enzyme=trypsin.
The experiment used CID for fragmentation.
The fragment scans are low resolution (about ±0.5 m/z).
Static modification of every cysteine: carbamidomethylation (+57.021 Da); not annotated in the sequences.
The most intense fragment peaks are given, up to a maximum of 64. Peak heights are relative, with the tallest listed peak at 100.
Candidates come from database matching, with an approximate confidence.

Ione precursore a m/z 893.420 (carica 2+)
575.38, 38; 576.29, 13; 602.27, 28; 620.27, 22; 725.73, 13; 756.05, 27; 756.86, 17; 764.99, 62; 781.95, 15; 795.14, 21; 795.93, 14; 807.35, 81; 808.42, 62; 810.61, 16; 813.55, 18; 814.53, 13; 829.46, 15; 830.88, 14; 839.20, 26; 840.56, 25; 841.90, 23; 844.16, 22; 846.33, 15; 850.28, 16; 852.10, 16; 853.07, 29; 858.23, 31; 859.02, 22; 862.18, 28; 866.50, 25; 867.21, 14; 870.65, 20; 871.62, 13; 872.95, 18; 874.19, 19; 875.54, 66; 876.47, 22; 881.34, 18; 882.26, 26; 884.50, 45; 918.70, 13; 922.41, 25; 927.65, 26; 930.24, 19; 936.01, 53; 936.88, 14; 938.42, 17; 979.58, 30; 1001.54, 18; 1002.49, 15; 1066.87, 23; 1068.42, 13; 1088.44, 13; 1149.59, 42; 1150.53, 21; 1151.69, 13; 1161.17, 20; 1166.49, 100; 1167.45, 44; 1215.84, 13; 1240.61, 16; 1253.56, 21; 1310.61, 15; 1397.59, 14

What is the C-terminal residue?
K (lysine).

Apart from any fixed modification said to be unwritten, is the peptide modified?
Nope.

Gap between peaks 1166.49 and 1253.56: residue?
Gap 87.07: serine (S), residue mass 87.03.

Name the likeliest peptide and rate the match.
* AVFASGSPFDPVEYDGK (firm)

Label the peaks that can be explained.
602.27 [b7-H2O], 620.27 [b7], 807.35 [y7], 846.33 [b9-H2O], 858.23 [y16++], 884.50 [prec-H2O++], 922.41 [y8], 979.58 [b10], 1166.49 [y10], 1167.45 [y10 isotope], 1253.56 [y11], 1310.61 [y12], 1397.59 [y13]